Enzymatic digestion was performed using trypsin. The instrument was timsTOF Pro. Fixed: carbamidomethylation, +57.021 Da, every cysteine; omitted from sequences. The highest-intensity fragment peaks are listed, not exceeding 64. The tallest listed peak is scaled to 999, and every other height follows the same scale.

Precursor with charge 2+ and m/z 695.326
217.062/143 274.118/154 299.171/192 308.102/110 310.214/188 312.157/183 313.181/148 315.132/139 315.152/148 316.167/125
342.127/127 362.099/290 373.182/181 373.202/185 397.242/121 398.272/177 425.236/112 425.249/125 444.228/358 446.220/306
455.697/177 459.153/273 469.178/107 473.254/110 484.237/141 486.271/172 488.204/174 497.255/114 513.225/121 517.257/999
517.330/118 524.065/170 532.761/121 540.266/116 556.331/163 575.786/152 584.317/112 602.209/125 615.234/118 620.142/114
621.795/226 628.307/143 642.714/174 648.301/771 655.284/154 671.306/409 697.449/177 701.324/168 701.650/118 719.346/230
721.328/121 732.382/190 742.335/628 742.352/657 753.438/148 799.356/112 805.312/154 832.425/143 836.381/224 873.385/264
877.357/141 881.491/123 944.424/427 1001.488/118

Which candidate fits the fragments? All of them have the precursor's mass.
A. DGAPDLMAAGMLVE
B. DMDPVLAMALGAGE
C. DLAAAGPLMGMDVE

Result: B, DMDPVLAMALGAGE.

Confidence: confident, 99%
Ions assigned: 446.22 -> y5 | 517.26 -> y6 | 648.30 -> y7 | 719.35 -> y8 | 832.43 -> y9 | 362.10 -> b3 | 459.15 -> b4 | 671.31 -> b6 | 742.35 -> b7 | 873.39 -> b8 | 944.42 -> b9 | 315.13 -> y4-H2O | 701.32 -> y8-H2O | 299.17 -> internal-LGAG | 310.21 -> internal-PVL | 312.16 -> internal-DPV | 316.17 -> internal-LAM | 425.24 -> internal-DPVL